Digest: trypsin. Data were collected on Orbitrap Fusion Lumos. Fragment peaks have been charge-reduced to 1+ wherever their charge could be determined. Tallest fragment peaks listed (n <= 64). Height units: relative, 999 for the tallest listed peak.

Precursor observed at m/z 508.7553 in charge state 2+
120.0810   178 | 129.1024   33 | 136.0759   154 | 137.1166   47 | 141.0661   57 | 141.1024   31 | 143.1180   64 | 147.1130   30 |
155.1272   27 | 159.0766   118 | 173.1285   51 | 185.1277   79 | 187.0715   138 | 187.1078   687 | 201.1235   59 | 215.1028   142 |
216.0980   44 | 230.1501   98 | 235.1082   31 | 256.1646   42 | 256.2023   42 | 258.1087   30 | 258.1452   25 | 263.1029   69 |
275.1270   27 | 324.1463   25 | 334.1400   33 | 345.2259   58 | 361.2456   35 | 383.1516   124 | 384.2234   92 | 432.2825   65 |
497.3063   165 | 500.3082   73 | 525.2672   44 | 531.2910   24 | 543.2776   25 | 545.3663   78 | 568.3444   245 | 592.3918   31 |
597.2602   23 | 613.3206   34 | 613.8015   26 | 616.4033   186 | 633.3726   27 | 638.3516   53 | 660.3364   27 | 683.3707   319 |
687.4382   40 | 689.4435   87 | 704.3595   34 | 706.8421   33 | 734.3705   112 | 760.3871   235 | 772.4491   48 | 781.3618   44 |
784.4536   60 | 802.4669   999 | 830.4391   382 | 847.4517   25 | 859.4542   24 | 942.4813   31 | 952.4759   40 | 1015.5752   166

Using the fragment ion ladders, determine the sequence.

Neutral mass 1015.496 Da (precursor m/z 508.7553, 2+).

y ions in order from the C-terminus, measured from water plus a proton (19.018):
y1 185.1277: +166.1099 = R(+10.01)
y2 256.1646: +71.0369 = A
y3 384.2234: +128.0588 = Q
y4 497.3063: +113.0829 = L/I
y5 568.3444: +71.0381 = A
y6 683.3707: +115.0263 = D
y7 830.4391: +147.0684 = F
From: last y ion; to: whole peptide (MH+); difference: 186.06 = possibly W, or A + D, or E + G (order not shown)

Here is the b series, read from the N-terminus and starting from a proton (1.007):
b(n) 187.0715: +186.0642 = possibly W, or A + D, or E + G (order not shown)
b(n) 334.1400: +147.0685 = F

So far the sequence reads [186.0642]FDALQAR(+10.01), with masses in place of the unread parts. Mass does not tell L from I, so L stands for either.

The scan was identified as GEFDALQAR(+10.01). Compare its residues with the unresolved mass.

The gap of 186.0642 is GE, calculated 186.064.
Whole peptide: calculated 1015.496 Da, measured 1015.496.

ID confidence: near certain, 99%
Annotation: F immonium at 120.0810, a2 at 159.0766, y1 at 185.1277, b2 at 187.0715, y2 at 256.1646, b3 at 334.1400, y3 at 384.2234, y4 at 497.3063, y5 at 568.3444, y6 at 683.3707, y7 at 830.4391